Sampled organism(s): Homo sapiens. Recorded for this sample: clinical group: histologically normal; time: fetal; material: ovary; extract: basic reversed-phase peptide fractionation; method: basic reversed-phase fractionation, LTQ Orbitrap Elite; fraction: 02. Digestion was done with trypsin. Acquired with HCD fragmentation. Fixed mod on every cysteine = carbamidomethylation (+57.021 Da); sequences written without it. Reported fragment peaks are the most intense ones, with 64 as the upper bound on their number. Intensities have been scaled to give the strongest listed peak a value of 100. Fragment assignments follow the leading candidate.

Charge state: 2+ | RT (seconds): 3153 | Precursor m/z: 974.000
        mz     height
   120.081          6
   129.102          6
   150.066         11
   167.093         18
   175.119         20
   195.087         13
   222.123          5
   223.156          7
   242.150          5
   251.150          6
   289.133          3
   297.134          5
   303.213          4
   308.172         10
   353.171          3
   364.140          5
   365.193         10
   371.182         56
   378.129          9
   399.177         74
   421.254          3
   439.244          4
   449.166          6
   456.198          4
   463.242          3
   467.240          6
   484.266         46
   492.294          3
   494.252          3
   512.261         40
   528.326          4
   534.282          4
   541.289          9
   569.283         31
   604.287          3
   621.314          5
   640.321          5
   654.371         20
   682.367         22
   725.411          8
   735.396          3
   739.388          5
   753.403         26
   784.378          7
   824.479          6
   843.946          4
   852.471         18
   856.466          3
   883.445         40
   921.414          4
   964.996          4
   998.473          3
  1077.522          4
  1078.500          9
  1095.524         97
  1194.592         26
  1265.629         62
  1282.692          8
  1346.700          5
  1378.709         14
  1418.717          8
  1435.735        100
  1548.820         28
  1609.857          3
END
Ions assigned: 175.119 (y1 +R), 303.213 (y2 +K), 463.242 (y3 +C), 534.282 (y4 +A), 621.314 (y5 +S), 784.378 (y6 +Y), 883.445 (y7 +V), 998.473 (y8 +D), 1095.524 (y9 +P), 1194.592 (y10 +V), 1265.629 (y11 +A), 1378.709 (y12 +I), 1435.735 (y13 +G), 1548.820 (y14 +I), 399.177 (b4), 512.261 (b5 +I), 569.283 (b6 +G), 682.367 (b7 +I), 753.403 (b8 +A), 852.471 (b9 +V), 604.287 (y5-17), 1077.522 (y9-18), 1078.500 (y9-17), 1418.717 (y13-17), 494.252 (b5-18), 735.396 (b8-18), 371.182 (a4), 484.266 (a5), 541.289 (a6), 654.371 (a7), 725.411 (a8), 824.479 (a9), 964.996 (precursor-18^2), 167.093 (internal GH-28), 195.087 (internal GH), 223.156 (internal HI-28), 242.150 (internal GIA), 251.150 (internal HI), 289.133 (internal CK), 308.172 (internal GHI), 365.193 (internal GHIG), 421.254 (internal HIGI), 120.081 (F immonium)
Peptide candidates: {"GFGHIGIAVPDVYSACKR": "confident"}
Modifications: only the fixed ones; Matched intensity: 89%; Bond coverage: 14 of 17; Taxon: Homo sapiens; Neutral mass: 1945.985 Da